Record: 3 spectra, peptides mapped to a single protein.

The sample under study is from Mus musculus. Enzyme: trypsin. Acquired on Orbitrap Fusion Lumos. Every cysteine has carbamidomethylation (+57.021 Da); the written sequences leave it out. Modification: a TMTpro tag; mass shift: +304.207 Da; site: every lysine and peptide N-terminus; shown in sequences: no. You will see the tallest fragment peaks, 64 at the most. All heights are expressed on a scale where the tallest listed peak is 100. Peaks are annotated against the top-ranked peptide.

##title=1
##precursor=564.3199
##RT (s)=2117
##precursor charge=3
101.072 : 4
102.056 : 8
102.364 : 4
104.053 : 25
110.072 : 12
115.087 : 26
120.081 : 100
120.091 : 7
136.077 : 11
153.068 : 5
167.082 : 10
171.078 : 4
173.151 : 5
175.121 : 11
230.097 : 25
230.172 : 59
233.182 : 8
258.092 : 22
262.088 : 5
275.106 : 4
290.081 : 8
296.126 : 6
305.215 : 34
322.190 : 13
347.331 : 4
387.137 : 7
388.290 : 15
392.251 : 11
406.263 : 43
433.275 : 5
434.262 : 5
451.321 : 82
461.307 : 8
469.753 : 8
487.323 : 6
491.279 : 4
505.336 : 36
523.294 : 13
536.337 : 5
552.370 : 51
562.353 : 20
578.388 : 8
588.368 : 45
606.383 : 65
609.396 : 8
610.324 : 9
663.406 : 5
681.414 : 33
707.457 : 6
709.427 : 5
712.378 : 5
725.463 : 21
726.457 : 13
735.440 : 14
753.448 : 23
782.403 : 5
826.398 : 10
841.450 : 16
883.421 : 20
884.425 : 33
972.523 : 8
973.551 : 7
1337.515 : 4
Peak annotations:
imm E	102.056
imm F	120.081
PC-CO internal	230.097
PC internal	258.092
CE-CO internal	262.088
CE internal	290.081
cleaved tag	305.215
PCE internal	387.137
b1	406.263
y1	451.321
y5++	469.753
b2-H2O	487.323
b2	505.336
y2	552.370
a3	578.388
b3-H2O	588.368
b3	606.383
y3-H2O	663.406
y3	681.414
b4-H2O	735.440
b4	753.448
y4	841.450
Possible sequences:
* TVTFPCETK, 0.99

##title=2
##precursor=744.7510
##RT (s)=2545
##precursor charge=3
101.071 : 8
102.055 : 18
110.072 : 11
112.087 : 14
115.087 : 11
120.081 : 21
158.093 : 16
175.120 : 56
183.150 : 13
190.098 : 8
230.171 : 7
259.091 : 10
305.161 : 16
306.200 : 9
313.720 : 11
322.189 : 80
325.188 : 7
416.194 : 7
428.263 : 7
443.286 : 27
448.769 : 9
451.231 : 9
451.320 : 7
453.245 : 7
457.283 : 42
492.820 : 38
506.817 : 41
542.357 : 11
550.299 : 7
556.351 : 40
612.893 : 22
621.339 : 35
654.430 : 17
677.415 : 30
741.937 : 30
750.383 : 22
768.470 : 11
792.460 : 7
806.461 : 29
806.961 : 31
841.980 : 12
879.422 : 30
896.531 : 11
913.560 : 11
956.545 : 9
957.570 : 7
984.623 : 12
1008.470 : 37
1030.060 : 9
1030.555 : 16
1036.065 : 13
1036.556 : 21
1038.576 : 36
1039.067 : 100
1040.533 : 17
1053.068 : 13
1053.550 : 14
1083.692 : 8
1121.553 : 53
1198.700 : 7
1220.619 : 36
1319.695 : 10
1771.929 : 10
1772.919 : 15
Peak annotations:
imm Q	101.071
imm E	102.055
imm R-NH3	112.087
imm F	120.081
y1-NH3	158.093
y1	175.120
y2-NH3	305.161
y2	322.189
PIN internal	325.188
b5-NH3++	448.769
y3	451.231
PINQ internal	453.245
b5++	457.283
b6++	506.817
y4	550.299
b7++	556.351
b8++	612.893
y5	621.339
b3-NH3	654.430
b9++	677.415
b10++	741.937
y6	750.383
b4-NH3	768.470
b11++	806.461
b11++ isotope	806.961
b12++	841.980
y7	879.422
b5-NH3	896.531
b5	913.560
y8	1008.470
y9	1121.553
y10	1220.619
y11	1319.695
y15	1771.929
y15 isotope	1772.919
Possible sequences:
* RPINQVVLEEEAVEFR, 0.99

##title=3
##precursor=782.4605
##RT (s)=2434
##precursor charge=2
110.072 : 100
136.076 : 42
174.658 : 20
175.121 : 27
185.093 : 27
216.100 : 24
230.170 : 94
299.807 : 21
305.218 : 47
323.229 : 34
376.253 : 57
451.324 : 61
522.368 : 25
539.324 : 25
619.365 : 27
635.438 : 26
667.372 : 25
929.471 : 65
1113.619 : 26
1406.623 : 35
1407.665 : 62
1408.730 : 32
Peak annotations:
imm Y	136.076
cleaved tag	305.218
b1	376.253
y1	451.324
b2	539.324
y3	635.438
b3	667.372
b5	929.471
Possible sequences:
* AYQFDIAK, 0.98

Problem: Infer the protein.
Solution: Roundabout homolog 2 (Robo2, Q7TPD3).

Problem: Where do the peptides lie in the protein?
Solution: RPINQVVLEEEAVEFR (230-245), TVTFPCETK (334-342), AYQFDIAK (1178-1185).

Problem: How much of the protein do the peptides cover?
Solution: Sequence coverage: 33/1470 residues, 2%.